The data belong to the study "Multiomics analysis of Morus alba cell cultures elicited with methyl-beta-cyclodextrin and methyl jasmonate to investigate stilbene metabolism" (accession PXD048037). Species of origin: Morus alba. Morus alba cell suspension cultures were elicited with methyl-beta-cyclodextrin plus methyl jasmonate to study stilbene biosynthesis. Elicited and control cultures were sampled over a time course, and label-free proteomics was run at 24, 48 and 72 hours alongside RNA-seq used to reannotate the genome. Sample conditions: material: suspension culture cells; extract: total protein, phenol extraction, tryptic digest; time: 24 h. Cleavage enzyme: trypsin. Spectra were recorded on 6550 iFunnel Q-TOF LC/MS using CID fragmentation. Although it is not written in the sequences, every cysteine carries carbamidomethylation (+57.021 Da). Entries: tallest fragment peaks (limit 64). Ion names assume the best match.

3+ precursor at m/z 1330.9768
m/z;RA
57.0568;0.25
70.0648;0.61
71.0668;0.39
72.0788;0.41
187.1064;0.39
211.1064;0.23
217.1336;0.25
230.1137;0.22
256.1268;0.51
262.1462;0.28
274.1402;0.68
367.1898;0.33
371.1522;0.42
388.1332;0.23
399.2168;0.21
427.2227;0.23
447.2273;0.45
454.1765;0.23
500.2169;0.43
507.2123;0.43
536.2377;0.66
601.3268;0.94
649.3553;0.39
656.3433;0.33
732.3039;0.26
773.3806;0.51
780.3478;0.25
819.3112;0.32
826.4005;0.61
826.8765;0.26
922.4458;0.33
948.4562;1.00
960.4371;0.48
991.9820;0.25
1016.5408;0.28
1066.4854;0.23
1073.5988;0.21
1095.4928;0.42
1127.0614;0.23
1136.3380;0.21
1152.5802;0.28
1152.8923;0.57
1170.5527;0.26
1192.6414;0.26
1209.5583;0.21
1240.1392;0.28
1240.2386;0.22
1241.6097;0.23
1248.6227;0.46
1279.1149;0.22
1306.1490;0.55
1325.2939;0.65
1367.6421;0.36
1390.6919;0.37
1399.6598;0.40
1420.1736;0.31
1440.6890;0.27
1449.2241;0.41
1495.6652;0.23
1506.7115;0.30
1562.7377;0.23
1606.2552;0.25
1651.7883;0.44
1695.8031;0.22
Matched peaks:
  70.0648 immonium P
  72.0788 immonium V
  262.1462 y2
  601.3268 y5
  656.3433 internal-PFPNSL
  826.4005 y16(2+)
  922.4458 y8
  948.4562 y18(2+)
  1170.5527 b20(2+)
  1248.6227 y23(2+)
  1306.1490 y24(2+)
  1325.2939 p-NH3(3+)
  1367.6421 b24-NH3(2+)
  1440.6890 y14
  1495.6652 b13
  1506.7115 b27(2+)
  1562.7377 y28(2+)
  1606.2552 y29(2+)
  1651.7883 y16
  1695.8031 b31(2+)
Putative IDs:
#1 (+27.99)-SSAFDPFSLDVWDPFKDIPFPNSLSSSGSSFPELSR [20%]
#2 S(+27.99)SAFDPFSLDVWDPFKDIPFPNSLSSSGSSFPELSR [5%]
#3 SS(+27.99)AFDPFSLDVWDPFKDIPFPNSLSSSGSSFPELSR [5%]